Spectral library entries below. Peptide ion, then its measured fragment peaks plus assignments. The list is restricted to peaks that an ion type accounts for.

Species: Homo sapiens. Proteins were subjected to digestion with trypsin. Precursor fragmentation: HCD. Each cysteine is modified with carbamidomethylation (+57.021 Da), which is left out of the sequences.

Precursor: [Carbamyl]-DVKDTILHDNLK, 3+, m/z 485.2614
110.07	595 imm H
129.10	1000 y1-H2O+
130.09	227 y1-NH3+
131.05	54 a1+
147.11	258 y1+
159.04	59 b1+
260.20	74 y2+
313.67	100 y5++
367.14	74 internal-HDN
374.24	90 y3+
471.26	25 y4-H2O+
480.22	69 internal-LHDN
489.27	134 y4+
534.79	27 y9++
598.84	54 y10++
602.28	54 b5+
626.33	182 y5+
739.41	90 y6+
Confidence: 99%

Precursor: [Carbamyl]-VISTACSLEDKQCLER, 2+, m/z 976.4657
143.08	649 b1+
173.09	98 internal-TA
175.12	868 y1+
256.17	986 b2+
325.19	638 b3-H2O+
343.20	145 b3+
426.24	424 b4-H2O+
432.19	94 internal-ACSL
497.27	472 b5-H2O+
577.28	377 y4+
688.31	96 y5-NH3+
705.33	146 y5+
719.33	114 y11++
833.43	1000 y6+
848.89	188 y14++
905.44	200 y15++
948.46	550 y7+
1077.50	732 y8+
1190.59	478 y9+
1277.62	578 y10+
1508.68	451 y12+
1609.74	184 y13+
1696.77	343 y14+
1697.76	486 y14+ iso1
Confidence: 99%